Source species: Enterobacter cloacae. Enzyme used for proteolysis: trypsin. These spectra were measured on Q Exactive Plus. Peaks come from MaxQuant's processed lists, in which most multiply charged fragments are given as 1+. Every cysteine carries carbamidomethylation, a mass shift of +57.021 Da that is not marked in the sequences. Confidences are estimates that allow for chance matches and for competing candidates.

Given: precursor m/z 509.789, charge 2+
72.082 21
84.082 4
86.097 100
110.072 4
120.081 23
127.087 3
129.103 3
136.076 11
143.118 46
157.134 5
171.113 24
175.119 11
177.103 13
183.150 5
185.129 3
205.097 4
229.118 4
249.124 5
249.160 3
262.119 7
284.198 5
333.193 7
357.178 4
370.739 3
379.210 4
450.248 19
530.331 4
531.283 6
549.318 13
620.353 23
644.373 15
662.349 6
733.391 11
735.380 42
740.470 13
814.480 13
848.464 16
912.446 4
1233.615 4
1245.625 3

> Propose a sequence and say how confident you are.
GLIDAVAFGR, probability 99%

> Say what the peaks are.
175.119 [y1+] | 379.210 [y3+] | 450.248 [y4+] | 549.318 [y5+] | 620.353 [y6+] | 735.380 [y7+] | 848.464 [y8+] | 171.113 [b2+] | 284.198 [b3+] | 143.118 [a2+] | 177.103 [internal FG-CO] | 205.097 [internal FG] | 229.118 [internal ID] | 357.178 [internal DAVA] | 72.082 [imm. V] | 86.097 [imm. L/I] | 120.081 [imm. F]

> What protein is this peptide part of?
N-ethylmaleimide reductase (nemA, A0A144C706), residues 316 to 325 (shared; other genes: 11).

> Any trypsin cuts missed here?
Missed sites: 0.

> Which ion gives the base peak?
The annotation at m/z 86.097 is imm. L/I, which stands for the immonium ion of leucine or isoleucine.